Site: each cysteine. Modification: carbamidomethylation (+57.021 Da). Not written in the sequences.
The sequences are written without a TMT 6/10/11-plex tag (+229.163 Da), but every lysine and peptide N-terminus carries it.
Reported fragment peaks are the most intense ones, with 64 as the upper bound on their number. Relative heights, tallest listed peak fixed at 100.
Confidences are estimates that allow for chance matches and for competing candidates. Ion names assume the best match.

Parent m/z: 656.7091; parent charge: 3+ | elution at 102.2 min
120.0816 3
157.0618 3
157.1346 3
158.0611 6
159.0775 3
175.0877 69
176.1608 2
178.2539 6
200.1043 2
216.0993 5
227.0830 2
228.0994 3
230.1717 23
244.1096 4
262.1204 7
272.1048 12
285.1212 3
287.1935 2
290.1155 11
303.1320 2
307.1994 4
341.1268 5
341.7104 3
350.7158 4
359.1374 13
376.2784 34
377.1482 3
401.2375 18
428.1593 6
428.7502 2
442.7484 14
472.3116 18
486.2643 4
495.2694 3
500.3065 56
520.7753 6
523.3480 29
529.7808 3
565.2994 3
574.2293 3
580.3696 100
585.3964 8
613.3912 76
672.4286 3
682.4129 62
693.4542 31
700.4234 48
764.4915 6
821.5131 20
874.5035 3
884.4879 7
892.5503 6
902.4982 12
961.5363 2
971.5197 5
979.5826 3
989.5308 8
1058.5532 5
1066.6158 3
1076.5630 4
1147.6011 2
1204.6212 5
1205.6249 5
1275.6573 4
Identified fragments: 376.2784 = y1, 523.3480 = y2, 580.3696 = y3, 693.4542 = y4, 764.4915 = y5, 821.5131 = y6, 892.5503 = y7, 979.5826 = y8, 1066.6158 = y9, 287.1935 = b1, 401.2375 = b2, 500.3065 = b3, 613.3912 = b4, 700.4234 = b5, 902.4982 = b6, 989.5308 = b7, 1076.5630 = b8, 1147.6011 = b9, 1204.6212 = b10, 1275.6573 = b11, 682.4129 = b5-H2O, 884.4879 = b6-H2O, 971.5197 = b7-H2O, 1058.5532 = b8-H2O, 472.3116 = a3, 585.3964 = a4, 672.4286 = a5, 874.5035 = a6, 961.5363 = a7, 159.0775 = int(SA), 200.1043 = int(AGA), 216.0993 = int(SAG), 262.1204 = int(SW[Oxidation]-CO), 272.1048 = int(SW[Oxidation]-H2O), 290.1155 = int(SW[Oxidation]), 303.1320 = int(SSAG), 359.1374 = int(SW[Oxidation]S-H2O), 377.1482 = int(SW[Oxidation]S), 120.0816 = imm F, 230.1717 = intact tag, 1205.6249 = b10 13C
Peptide call: GNVISW[Oxidation]SSAGALGFK
ID confidence: 90%
Not ruled out: nothing close
Formula: C84[13C]8H144N20[15N]2O25 | Residues the ladder does not order: none

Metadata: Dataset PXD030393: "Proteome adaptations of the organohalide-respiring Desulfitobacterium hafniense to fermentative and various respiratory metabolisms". organism=Desulfitobacterium hafniense DCB-2. The sample: strain: DCB-2; material: cells; extract: OFF-Gel peptide fraction; fraction: 12. Enzymatic digestion was performed using trypsin. Mass spectrometer Orbitrap Fusion Lumos, fragmentation HCD.